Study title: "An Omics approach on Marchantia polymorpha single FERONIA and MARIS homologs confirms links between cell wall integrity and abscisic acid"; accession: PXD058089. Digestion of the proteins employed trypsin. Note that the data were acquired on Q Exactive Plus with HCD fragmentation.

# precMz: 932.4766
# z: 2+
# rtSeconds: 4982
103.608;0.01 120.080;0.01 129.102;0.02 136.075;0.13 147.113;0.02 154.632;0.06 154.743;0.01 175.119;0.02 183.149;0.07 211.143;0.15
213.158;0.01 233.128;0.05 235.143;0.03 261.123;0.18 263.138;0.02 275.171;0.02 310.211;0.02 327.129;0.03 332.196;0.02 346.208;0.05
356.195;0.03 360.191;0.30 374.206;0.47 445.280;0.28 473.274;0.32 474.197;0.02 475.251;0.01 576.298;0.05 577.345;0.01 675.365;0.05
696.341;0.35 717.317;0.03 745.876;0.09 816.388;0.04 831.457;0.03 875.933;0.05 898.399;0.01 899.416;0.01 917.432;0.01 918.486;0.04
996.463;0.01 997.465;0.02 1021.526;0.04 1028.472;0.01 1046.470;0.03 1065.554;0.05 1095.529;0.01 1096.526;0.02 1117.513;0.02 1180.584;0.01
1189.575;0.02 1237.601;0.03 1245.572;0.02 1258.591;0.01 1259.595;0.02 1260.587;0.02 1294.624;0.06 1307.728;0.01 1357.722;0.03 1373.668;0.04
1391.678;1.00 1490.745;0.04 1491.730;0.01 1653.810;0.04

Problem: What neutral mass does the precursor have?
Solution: Taking the proton mass 1.00728 off the m/z and then multiplying by 2 gives 1862.939 Da.

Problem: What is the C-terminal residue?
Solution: The residue is lysine (K).

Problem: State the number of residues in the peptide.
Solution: It has 19 residues.

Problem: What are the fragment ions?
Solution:
- 1391.68: y15
- 374.21: b3
- 696.34: y15++
- 473.27: b4
- 360.19: internal-PYV
- 445.28: a4
- 261.12: internal-PY
- 211.14: b2
- 136.08: imm(Y)
- 745.88: y16++
- 183.15: a2
- 1294.62: y14
- 1065.55: y11
- 576.30: y6
- 675.37: y7
- 346.21: y4
- 233.13: internal-PY-CO
- 875.93: y18++
- 918.49: y10
- 1373.67: y15-H2O
- 1490.75: y16
- 1653.81: y17
- 356.20: b3-H2O
- 327.13: internal-PGGD
- 831.46: y9
- 235.14: internal-YV-CO
- 1237.60: y13
- 147.11: y1
- 129.10: y1-H2O
- 275.17: y3
- 474.20: internal-PGGDF
- 263.14: internal-YV
- 1180.58: y12
- 120.08: imm(F)
- 475.25: y5

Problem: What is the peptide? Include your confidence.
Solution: LPYVPGGDFSGVVTEAGAK, 0.99

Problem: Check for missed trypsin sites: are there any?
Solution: There are none.

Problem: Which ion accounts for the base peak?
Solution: Ion y15 is the peak at m/z 1391.678: the last 15 residues (PGGDFSGVVTEAGAK), charge 1+.

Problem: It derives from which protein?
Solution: Enoyl reductase (ER) domain-containing protein (AXG93_2269s1130, A0A176VK85), residues 71 to 89.

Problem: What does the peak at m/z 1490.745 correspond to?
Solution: The peak at m/z 1490.745 comes from y16, that is, the last 16 residues (VPGGDFSGVVTEAGAK), charge 1+.